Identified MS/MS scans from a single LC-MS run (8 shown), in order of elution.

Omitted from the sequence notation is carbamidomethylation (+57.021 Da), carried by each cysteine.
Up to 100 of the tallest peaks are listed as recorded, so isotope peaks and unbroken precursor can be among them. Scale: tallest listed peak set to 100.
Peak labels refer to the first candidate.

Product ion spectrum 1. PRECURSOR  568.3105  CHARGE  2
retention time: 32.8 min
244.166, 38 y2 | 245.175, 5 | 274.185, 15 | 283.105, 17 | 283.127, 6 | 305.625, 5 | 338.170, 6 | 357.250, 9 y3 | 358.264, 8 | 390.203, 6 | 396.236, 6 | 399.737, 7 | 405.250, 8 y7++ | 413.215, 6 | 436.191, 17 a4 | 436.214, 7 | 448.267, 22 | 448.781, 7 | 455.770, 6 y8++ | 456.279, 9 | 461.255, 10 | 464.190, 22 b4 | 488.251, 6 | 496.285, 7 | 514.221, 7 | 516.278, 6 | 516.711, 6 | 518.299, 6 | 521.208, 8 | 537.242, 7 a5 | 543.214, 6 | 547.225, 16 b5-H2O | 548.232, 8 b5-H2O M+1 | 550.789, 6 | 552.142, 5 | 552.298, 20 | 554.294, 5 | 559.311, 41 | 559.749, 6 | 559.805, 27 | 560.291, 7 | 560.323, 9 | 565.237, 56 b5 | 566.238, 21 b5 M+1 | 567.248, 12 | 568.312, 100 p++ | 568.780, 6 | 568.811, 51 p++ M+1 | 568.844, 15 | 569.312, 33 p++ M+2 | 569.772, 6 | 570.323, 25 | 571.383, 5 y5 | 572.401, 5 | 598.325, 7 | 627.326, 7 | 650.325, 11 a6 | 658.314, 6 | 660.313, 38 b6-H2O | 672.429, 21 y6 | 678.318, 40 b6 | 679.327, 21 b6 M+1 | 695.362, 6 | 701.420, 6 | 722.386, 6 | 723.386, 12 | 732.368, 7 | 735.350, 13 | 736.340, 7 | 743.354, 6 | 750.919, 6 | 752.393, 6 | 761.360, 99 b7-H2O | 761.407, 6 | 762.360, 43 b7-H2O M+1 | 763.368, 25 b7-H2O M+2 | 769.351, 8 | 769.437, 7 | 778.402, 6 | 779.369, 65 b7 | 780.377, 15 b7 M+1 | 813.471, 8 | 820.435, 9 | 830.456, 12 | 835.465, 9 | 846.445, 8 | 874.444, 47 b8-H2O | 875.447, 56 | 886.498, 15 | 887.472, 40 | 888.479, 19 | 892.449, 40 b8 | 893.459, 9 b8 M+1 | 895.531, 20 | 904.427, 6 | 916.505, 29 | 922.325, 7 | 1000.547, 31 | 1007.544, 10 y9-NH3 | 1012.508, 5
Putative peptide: [-17.0265]-QNTHTLTLPK [99%]

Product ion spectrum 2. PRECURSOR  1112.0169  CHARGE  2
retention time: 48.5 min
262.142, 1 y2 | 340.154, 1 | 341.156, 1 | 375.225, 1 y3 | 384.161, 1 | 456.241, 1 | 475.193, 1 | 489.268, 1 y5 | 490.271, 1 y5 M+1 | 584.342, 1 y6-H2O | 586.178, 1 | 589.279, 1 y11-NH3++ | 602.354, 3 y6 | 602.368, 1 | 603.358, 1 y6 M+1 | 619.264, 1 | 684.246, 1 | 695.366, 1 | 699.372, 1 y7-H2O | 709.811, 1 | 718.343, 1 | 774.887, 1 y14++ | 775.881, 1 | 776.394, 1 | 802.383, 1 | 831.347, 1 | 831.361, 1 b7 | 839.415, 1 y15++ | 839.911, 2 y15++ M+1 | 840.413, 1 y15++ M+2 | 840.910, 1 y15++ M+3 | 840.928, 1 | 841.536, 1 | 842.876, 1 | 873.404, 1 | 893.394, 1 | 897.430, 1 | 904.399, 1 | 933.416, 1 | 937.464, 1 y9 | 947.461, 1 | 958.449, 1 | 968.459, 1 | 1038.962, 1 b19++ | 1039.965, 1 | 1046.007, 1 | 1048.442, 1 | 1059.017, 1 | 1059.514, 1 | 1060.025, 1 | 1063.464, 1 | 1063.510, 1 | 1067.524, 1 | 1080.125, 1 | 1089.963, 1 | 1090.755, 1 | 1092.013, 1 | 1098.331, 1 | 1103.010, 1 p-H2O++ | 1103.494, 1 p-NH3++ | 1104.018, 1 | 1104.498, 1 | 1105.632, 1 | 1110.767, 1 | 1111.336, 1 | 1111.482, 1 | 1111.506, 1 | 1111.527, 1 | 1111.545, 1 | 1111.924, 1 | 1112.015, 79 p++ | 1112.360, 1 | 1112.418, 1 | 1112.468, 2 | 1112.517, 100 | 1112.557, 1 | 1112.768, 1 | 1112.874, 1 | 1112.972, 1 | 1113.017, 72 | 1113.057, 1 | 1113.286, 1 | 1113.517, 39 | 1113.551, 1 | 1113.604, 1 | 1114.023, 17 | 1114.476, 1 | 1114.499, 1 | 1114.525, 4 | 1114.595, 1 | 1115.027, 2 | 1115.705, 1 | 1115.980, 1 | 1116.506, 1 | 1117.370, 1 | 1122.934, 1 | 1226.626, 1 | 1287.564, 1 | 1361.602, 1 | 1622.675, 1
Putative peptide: AMEVDERPTEQYGDIGGLDK [99%]

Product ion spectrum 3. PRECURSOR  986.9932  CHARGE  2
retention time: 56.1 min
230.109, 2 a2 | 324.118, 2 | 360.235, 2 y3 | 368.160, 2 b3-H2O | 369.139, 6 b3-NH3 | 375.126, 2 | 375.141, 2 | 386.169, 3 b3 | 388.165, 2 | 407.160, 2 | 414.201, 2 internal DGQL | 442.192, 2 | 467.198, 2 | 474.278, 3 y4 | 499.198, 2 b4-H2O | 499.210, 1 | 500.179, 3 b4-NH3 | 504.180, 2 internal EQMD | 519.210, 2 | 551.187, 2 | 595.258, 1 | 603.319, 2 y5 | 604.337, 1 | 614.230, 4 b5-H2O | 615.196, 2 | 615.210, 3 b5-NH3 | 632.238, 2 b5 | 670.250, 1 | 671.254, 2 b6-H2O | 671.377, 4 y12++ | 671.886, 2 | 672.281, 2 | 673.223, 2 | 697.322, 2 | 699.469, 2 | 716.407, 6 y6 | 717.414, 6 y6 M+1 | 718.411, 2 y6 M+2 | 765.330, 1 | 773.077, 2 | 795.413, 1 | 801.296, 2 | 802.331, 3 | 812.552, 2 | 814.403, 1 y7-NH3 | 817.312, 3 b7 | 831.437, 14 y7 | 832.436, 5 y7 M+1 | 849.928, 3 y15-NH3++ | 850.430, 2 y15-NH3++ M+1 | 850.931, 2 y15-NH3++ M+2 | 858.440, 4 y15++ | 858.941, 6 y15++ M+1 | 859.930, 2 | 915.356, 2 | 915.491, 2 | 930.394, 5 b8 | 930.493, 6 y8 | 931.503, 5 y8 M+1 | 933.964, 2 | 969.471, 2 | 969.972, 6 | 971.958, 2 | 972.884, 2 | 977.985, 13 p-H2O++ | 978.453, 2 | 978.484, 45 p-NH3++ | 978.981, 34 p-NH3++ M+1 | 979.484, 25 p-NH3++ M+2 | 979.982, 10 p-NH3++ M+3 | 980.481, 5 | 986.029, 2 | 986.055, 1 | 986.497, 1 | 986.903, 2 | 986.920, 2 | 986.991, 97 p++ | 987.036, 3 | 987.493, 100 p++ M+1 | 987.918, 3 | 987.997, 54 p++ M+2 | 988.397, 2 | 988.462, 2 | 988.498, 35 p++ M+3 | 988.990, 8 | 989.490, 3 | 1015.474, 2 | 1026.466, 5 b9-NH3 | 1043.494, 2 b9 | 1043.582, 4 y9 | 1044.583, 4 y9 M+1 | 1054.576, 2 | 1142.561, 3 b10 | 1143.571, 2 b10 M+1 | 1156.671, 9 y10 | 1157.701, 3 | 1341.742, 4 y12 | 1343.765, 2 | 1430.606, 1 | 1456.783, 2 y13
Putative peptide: QEQMDGQLLVDLENGKR [99%]

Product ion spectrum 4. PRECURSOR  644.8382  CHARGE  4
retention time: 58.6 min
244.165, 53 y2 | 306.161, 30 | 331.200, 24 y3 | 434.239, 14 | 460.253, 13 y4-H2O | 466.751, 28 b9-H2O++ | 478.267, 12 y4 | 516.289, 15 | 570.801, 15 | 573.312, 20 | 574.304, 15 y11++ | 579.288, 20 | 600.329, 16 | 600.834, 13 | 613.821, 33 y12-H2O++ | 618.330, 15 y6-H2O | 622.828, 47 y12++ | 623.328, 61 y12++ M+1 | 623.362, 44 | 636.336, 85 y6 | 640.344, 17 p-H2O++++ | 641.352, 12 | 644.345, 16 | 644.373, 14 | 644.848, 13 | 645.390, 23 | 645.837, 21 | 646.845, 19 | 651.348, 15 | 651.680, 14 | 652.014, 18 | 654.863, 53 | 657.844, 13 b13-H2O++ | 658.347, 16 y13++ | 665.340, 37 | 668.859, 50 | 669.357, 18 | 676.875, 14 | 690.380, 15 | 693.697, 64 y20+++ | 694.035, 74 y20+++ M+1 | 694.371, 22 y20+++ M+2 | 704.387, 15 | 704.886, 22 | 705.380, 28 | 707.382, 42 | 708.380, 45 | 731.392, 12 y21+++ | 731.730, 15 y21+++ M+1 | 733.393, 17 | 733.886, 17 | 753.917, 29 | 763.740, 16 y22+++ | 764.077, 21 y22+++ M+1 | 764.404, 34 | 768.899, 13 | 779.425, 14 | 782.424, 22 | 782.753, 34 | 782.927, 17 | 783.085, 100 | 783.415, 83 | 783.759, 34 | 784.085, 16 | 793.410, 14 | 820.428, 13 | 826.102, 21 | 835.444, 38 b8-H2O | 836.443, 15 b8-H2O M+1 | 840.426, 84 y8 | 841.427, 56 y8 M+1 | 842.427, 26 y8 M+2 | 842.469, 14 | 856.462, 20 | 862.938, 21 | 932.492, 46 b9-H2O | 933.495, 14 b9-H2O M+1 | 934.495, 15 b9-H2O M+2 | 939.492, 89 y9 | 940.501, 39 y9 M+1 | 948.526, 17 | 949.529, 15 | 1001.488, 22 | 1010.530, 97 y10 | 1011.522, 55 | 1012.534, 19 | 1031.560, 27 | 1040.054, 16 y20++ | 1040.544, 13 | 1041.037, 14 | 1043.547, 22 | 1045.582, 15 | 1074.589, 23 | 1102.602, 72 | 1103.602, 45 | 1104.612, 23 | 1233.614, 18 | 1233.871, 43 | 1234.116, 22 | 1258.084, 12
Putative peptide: TEGPIQARPPDVAPHAVGFSAFSPK [98%]

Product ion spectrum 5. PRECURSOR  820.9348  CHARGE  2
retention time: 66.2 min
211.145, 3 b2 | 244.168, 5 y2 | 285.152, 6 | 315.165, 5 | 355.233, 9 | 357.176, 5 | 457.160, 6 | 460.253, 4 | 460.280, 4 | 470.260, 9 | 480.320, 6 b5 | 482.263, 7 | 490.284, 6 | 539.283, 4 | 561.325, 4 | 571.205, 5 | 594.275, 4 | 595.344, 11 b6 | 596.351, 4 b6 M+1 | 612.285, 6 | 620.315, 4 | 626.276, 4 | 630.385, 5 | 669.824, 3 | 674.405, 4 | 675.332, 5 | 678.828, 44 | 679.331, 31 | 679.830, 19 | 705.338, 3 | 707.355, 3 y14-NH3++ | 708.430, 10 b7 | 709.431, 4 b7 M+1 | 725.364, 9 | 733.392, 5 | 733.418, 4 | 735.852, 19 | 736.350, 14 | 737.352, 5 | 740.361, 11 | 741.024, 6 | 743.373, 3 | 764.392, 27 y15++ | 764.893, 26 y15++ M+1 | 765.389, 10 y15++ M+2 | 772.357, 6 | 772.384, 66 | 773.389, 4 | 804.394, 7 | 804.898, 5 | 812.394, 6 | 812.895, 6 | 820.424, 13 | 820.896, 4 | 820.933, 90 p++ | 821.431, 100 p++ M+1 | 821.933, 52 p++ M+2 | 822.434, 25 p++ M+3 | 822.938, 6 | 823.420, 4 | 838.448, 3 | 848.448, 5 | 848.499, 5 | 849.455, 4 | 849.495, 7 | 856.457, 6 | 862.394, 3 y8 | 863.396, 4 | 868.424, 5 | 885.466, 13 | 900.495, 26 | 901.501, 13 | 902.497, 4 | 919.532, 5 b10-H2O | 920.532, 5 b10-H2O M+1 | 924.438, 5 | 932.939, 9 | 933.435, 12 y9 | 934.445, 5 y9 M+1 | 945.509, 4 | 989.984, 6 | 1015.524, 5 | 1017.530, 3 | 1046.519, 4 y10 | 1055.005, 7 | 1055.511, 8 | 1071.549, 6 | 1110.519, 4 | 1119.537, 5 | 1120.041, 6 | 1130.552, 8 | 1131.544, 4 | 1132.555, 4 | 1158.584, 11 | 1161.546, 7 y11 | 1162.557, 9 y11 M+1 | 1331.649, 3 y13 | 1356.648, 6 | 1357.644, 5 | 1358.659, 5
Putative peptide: IPVGIDIATGEAMEPK [99%]

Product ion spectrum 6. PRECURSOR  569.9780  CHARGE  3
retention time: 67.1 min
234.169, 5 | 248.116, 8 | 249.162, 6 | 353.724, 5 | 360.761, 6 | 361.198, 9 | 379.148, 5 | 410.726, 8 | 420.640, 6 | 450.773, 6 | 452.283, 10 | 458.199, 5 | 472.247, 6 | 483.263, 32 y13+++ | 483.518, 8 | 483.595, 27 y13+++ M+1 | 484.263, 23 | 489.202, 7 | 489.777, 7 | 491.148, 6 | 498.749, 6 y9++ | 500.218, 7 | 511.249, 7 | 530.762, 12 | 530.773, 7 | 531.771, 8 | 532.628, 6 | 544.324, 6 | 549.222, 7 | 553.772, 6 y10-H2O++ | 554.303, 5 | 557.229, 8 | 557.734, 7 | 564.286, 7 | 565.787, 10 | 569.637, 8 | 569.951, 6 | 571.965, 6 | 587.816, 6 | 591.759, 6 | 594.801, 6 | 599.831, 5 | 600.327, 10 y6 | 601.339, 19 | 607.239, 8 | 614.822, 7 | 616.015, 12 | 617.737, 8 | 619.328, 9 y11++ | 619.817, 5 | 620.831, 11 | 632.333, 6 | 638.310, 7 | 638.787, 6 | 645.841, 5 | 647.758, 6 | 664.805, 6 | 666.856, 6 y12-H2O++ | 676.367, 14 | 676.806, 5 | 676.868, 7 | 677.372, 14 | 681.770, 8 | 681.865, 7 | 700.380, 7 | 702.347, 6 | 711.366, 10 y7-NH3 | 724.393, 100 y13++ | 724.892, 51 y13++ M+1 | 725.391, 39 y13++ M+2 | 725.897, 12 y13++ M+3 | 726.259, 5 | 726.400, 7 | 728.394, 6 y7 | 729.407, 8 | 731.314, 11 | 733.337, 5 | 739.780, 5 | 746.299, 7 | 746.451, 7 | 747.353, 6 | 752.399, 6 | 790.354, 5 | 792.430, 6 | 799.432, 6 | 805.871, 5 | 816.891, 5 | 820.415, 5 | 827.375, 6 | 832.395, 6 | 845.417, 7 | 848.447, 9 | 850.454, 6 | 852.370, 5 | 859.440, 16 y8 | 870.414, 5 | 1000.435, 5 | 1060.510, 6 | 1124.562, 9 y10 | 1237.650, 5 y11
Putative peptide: LFPLIQHMQPDLAGK [99%]

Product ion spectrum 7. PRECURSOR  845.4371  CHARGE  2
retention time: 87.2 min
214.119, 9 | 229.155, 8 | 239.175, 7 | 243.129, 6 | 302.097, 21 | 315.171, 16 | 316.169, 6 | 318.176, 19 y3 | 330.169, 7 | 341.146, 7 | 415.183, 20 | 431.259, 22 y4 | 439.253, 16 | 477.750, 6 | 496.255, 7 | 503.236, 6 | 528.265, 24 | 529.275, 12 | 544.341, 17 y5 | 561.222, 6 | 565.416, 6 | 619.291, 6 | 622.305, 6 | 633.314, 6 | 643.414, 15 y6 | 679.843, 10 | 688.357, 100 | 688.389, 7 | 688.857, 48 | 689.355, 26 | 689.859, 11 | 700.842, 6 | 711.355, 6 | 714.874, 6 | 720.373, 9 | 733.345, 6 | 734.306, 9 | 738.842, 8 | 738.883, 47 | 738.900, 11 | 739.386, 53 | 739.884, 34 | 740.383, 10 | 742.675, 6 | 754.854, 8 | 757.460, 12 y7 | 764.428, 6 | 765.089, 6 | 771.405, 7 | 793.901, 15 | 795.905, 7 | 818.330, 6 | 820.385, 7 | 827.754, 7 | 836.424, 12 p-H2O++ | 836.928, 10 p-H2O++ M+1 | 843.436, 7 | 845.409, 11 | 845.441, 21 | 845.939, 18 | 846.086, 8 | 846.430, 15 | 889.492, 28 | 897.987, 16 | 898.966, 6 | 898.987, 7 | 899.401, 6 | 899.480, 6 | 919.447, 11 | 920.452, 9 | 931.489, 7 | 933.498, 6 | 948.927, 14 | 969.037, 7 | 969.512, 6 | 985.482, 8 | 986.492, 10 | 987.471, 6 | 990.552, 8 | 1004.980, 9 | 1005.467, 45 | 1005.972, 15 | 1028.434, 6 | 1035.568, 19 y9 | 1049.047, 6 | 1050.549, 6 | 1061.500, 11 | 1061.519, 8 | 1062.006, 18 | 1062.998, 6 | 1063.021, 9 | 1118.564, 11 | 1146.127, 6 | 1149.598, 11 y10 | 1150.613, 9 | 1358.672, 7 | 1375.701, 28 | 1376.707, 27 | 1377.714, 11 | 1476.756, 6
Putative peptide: DVTPQNFMNVLLGNK [90%]

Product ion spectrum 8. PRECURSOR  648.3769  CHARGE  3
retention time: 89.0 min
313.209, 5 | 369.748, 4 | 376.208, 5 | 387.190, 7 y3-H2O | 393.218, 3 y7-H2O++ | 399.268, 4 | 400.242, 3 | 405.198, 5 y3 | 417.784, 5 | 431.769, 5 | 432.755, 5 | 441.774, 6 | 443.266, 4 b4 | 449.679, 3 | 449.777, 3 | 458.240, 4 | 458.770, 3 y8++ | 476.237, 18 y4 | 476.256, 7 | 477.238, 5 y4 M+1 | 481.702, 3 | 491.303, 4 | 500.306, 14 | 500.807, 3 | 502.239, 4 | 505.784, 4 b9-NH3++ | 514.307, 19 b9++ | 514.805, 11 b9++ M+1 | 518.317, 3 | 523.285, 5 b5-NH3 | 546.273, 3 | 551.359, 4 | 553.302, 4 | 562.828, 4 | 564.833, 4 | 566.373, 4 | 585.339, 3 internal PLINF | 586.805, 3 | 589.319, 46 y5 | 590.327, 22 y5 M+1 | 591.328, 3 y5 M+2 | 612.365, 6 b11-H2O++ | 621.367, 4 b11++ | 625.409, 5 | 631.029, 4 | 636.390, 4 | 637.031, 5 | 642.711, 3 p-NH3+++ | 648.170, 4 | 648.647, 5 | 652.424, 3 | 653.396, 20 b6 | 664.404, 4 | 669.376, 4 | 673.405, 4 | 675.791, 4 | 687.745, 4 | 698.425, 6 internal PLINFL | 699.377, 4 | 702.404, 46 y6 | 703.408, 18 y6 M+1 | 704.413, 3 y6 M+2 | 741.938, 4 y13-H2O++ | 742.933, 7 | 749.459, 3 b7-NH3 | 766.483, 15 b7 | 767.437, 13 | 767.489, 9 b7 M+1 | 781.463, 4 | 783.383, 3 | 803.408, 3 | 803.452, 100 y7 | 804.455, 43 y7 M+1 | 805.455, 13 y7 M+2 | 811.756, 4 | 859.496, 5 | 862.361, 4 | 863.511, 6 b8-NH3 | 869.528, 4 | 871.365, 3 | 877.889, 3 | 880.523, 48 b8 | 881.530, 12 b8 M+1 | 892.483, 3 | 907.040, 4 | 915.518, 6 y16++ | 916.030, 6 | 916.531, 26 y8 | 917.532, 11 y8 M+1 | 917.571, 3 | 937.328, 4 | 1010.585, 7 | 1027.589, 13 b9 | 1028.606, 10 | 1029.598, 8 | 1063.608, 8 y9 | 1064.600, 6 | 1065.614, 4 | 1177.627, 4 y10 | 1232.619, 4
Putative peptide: LNSKPLINFLTILAEEK [99%]

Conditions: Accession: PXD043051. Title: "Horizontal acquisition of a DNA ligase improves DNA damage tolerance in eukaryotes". This sample is of Adineta vaga origin. Conditions of this sample: material: whole animal soluble protein extract. The peptides come from proteins digested with trypsin. Data were collected on timsTOF Pro.